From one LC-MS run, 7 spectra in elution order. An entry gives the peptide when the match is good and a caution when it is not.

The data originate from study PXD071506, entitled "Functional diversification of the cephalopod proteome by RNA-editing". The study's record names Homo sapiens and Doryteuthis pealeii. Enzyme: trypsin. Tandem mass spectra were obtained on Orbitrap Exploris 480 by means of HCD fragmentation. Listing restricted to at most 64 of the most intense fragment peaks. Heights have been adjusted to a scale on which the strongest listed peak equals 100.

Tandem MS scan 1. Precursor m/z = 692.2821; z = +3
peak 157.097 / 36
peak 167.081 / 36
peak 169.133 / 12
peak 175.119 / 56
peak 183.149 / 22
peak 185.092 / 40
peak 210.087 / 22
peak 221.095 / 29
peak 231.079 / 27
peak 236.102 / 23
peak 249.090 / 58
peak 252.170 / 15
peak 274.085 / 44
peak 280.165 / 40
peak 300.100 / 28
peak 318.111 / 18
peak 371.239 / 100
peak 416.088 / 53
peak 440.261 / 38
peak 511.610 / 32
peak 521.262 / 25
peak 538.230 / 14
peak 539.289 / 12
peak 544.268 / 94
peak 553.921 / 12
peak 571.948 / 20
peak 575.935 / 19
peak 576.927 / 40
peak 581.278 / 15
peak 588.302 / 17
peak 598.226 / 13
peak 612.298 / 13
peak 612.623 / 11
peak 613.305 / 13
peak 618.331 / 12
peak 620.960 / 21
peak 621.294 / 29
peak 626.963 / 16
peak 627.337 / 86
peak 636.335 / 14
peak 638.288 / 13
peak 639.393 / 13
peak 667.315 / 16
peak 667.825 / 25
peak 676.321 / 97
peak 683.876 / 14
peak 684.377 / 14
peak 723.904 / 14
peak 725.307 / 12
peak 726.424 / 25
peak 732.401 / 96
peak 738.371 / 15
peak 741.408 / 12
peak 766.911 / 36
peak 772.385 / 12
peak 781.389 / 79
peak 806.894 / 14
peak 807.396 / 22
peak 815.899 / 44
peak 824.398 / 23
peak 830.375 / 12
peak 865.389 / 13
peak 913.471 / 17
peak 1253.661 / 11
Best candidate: M(ox)TS(ph)PIGS(ph)GSEKSAKS(ph)PVR
Chance of being right: 85%
Also possible: M(ox)TS(ph)PIGSGS(ph)EKSAKS(ph)PVR, 10%
The peaks do not settle the modification site.
Explained peaks, assuming the first:
mz,ion
175.119,y1
185.092,b2-CH4SO
221.095,a2
231.079,b2-H2O
249.090,b2
318.111,b3-H3PO4
371.239,y3
416.088,b3
440.261,y4-H3PO4
538.230,y4
553.921,y15+++
613.305,y11++
639.393,y6-H3PO4
676.321,y13-H3PO4++
725.307,y13++
726.424,y7-H3PO4
781.389,y15-H3PO4++
824.398,y7
830.375,y15++

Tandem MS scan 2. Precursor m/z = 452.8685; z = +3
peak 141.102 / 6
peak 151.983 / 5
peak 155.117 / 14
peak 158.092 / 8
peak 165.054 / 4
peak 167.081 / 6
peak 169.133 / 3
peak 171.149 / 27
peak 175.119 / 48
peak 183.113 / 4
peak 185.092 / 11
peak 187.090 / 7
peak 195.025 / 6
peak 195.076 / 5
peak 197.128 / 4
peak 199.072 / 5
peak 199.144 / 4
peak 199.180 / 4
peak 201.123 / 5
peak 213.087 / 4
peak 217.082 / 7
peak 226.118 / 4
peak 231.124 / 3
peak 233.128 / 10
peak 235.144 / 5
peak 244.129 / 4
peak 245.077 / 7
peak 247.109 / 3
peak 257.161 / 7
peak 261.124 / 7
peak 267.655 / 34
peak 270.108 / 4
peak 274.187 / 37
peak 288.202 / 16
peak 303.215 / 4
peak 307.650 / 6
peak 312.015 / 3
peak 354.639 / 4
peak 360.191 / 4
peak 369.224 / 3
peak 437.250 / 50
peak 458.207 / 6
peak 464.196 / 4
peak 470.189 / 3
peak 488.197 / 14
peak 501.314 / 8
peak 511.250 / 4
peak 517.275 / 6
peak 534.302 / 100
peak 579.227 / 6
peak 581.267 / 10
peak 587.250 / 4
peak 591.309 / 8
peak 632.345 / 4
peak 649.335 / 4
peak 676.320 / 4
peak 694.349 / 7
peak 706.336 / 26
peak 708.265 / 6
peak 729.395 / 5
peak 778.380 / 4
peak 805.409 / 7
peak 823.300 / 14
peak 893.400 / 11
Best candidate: C(cys)LKDEDPYVR
Chance of being right: 85%
Also possible: another sequence or form, 15%
Explained peaks:
mz,ion
158.092,y1-NH3
175.119,y1
185.092,int. DP-CO
195.025,a1
213.087,int. DP
217.082,int. DE-CO
233.128,int. PY-CO
244.129,int. KD
245.077,int. DE
257.161,y2-NH3
261.124,int. PY
267.655,y4++
274.187,y2
354.639,b5++
360.191,int. PYV
437.250,y3
464.196,b3
488.197,int. KDED
511.250,y8++
517.275,y4-NH3
534.302,y4
579.227,b4
649.335,y5
708.265,b5
778.380,y6
823.300,b6
893.400,y7

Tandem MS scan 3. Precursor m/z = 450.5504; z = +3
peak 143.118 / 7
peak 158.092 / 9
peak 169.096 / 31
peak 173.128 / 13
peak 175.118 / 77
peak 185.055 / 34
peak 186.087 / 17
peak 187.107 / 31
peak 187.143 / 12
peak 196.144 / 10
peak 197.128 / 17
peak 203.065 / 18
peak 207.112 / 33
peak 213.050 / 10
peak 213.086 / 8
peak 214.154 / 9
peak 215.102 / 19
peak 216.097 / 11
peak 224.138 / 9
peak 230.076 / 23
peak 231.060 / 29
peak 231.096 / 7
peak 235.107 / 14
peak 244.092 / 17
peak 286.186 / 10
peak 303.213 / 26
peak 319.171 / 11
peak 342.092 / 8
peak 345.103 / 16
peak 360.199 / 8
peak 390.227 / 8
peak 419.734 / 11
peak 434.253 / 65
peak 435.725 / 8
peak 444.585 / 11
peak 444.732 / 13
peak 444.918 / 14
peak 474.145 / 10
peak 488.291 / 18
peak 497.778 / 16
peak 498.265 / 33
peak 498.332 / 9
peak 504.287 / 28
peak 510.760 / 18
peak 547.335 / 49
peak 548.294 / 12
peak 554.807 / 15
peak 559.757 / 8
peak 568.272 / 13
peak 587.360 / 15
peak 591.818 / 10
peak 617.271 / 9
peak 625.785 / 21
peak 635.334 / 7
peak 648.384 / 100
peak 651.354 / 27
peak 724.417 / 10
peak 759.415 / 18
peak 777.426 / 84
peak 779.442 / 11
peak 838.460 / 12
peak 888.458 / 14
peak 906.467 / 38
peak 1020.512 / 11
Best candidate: S(ph)STGVNHVKANR
Chance of being right: 85%
Also possible: SS(ph)TGVNHVKANR, 10%
The peaks do not settle the modification site.
Explained peaks, assuming the first:
mz,ion
158.092,y1-NH3
175.118,y1
360.199,y3
419.734,y7++
488.291,y4
497.778,y9++
587.360,y5
591.818,y11++
724.417,y6
838.460,y7

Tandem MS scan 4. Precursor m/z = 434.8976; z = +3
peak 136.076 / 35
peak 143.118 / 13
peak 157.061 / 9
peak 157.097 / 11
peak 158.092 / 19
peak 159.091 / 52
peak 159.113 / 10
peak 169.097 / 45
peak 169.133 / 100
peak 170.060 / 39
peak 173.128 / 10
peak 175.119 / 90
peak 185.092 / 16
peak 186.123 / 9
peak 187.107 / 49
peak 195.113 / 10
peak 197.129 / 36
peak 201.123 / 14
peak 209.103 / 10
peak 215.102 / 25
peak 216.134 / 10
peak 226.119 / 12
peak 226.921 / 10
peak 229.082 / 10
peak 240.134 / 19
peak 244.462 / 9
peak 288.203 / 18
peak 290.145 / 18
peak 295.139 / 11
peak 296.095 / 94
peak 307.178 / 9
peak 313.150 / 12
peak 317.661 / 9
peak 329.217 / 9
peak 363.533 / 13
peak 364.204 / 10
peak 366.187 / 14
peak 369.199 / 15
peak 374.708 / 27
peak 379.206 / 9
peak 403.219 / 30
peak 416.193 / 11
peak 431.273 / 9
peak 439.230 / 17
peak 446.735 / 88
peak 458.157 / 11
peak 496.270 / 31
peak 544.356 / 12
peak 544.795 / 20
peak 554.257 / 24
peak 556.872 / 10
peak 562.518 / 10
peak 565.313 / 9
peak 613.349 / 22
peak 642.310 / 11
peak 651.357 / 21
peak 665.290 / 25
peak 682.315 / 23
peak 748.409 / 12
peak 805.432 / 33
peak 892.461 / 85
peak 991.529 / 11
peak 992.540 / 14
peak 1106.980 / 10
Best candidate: VDPVSGPSKGGFR
Chance of being right: 99%
Also possible: none close
Explained peaks:
mz,ion
158.092,y1-NH3
175.119,y1
187.107,a2
215.102,b2
363.533,y11+++
374.708,y7++
379.206,y3
403.219,y8++
446.735,y9++
496.270,y10++
544.795,y11++
651.357,y6
748.409,y7
805.432,y8
892.461,y9
991.529,y10

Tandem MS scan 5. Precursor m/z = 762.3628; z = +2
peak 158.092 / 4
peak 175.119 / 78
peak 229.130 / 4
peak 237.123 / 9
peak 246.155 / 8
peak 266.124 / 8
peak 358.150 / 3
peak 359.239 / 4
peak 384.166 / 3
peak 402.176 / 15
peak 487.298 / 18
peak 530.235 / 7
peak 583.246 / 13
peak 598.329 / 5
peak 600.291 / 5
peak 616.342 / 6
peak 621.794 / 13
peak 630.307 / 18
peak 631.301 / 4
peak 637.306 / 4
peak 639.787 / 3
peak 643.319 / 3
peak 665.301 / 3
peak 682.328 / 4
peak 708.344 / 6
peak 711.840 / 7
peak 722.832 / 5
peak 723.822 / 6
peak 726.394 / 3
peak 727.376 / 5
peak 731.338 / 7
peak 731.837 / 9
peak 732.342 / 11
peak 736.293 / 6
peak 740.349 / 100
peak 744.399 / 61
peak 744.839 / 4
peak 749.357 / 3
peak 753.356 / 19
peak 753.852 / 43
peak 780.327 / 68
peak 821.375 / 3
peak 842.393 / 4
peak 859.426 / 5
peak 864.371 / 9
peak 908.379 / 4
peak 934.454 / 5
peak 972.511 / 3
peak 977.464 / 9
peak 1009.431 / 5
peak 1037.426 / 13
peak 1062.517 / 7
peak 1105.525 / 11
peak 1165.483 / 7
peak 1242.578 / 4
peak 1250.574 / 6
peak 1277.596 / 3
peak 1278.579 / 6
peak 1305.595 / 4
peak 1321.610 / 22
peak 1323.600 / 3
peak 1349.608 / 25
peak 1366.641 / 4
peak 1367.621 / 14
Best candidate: TYHQIDQEQIAR, carrying a sodium ion in place of a proton (+21.982 Da) at an undetermined site
Chance of being right: 90%
Also possible: none close
Explained peaks:
mz,ion
158.092,y1-NH3
175.119,y1
229.130,y2-NH3
237.123,a2
246.155,y2
266.124,int. HQ
359.239,y3
384.166,b3-H2O
402.176,b3
487.298,y4
530.235,b4
583.246,b9++
598.329,y5-H2O
616.342,y5
621.794,y10-NH3++
630.307,y10++
639.787,b10++
643.319,b5
711.840,y11++
726.394,y6-H2O
727.376,y6-NH3
744.399,y6
753.356,parent-H2O++
753.852,parent-NH3++
780.327,b6
908.379,b7
977.464,y8-NH3
1009.431,a8
1037.426,b8
1105.525,y9-NH3
1165.483,b9
1242.578,y10-NH3
1250.574,a10
1278.579,b10
1321.610,a11
1349.608,b11

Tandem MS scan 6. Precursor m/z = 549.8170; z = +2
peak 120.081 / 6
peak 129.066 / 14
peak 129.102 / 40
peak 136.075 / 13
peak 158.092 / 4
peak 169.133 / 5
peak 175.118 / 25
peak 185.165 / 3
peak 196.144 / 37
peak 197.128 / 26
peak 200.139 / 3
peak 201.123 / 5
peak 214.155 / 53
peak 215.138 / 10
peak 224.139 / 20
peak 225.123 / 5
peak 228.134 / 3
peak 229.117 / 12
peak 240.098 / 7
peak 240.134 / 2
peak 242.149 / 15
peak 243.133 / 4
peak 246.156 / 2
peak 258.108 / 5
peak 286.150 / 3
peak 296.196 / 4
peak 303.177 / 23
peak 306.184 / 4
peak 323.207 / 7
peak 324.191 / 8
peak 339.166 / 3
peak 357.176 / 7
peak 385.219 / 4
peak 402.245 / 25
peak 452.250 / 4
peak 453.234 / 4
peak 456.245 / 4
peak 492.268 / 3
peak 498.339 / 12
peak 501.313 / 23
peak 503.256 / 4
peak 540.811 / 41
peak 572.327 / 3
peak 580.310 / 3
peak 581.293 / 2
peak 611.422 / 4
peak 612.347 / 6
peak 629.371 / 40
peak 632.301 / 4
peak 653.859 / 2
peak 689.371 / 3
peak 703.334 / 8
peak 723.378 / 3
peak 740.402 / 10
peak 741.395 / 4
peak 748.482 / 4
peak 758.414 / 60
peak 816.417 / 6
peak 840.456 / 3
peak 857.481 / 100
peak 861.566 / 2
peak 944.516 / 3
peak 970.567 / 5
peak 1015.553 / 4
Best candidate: QIVEQVVGAR
Chance of being right: 99%
Also possible: none close
Explained peaks:
mz,ion
129.066,int. GA
158.092,y1-NH3
175.118,y1
200.139,int. QV-CO
201.123,int. VE-CO
214.155,a2
224.139,b2-H2O
225.123,b2-NH3
228.134,int. QV
229.117,int. VE
240.098,int. EQ-H2O
242.149,b2
246.156,y2
258.108,int. EQ
286.150,y3-NH3
303.177,y3
323.207,b3-H2O
324.191,b3-NH3
339.166,int. VEQ-H2O
357.176,int. VEQ
385.219,y4-NH3
402.245,y4
452.250,b4-H2O
453.234,b4-NH3
456.245,int. VEQV
501.313,y5
540.811,parent-H2O++
580.310,b5-H2O
581.293,b5-NH3
612.347,y6-NH3
629.371,y6
740.402,y7-H2O
758.414,y7
840.456,y8-NH3
857.481,y8
970.567,y9

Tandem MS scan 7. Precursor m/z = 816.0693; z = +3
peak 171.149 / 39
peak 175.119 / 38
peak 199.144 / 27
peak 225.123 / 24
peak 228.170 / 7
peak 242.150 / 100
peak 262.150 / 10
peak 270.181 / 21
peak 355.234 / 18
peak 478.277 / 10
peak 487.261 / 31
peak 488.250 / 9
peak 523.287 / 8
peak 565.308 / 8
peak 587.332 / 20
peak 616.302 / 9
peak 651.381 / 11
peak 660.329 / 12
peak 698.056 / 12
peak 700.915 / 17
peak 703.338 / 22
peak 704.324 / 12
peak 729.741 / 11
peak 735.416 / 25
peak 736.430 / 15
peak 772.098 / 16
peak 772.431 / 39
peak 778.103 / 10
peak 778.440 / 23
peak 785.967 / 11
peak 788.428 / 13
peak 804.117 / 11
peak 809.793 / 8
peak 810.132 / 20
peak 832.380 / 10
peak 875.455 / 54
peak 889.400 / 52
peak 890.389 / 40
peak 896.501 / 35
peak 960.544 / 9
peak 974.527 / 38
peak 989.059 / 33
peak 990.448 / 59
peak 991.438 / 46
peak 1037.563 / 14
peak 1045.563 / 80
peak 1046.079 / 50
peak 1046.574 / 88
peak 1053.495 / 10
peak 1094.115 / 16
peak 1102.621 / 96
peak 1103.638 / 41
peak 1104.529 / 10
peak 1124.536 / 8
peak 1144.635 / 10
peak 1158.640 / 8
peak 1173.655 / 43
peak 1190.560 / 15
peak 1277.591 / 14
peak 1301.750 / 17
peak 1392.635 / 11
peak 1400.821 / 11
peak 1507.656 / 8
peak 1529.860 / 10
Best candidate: VVAAHSFKVDN(deam)SSLTGESEPQSR
Chance of being right: 80%
Also possible: VVAAHSFKVDNSSLTGESEPQSR via the M+1 peak, 15%
Either deamidation, or the instrument picked a heavier isotope.
Explained peaks, assuming the first:
mz,ion
171.149,a2
175.119,y1
199.144,b2
242.150,int. VAA
262.150,y2
270.181,b3
478.277,b5
487.261,y4
565.308,b6
616.302,y5
703.338,y6
832.380,y7
889.400,y8
990.448,y9
1053.495,y19++
1124.536,y21++
1190.560,y11
1277.591,y12
1392.635,y13
1507.656,y14